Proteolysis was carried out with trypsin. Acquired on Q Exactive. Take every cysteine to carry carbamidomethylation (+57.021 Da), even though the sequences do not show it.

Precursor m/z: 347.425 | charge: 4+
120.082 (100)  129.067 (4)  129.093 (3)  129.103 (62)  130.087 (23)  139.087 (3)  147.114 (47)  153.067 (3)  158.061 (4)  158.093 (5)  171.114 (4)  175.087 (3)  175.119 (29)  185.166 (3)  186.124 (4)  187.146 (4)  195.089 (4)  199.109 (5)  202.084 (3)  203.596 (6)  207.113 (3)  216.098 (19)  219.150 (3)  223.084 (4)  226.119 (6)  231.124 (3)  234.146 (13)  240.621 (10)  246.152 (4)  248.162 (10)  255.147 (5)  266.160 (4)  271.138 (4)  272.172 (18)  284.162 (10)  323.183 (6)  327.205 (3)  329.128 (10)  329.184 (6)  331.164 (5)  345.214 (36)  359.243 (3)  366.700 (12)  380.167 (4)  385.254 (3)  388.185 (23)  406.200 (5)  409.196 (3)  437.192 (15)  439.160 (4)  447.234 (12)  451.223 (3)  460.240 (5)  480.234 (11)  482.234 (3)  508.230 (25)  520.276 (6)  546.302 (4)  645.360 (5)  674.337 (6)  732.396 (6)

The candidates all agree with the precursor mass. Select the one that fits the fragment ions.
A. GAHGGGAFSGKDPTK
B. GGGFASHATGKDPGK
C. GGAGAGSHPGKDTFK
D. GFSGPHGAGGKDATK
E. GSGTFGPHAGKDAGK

GAHGGGAFSGKDPTK (A).

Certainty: 99%
Fragment assignments: 120.082 = immonium F; 129.067 = b2; 129.103 = y1-H2O; 130.087 = y1-NH3; 147.114 = y1; 171.114 = int. PT-CO; 186.124 = int. GK; 195.089 = int. HG; 199.109 = int. PT; 248.162 = y2; 323.183 = y6++; 327.205 = y3-H2O; 345.214 = y3; 366.700 = y7++; 380.167 = b5; 388.185 = int. SGKD; 409.196 = a6; 437.192 = b6; 460.240 = y4; 480.234 = a7; 508.230 = b7; 645.360 = y6; 732.396 = y7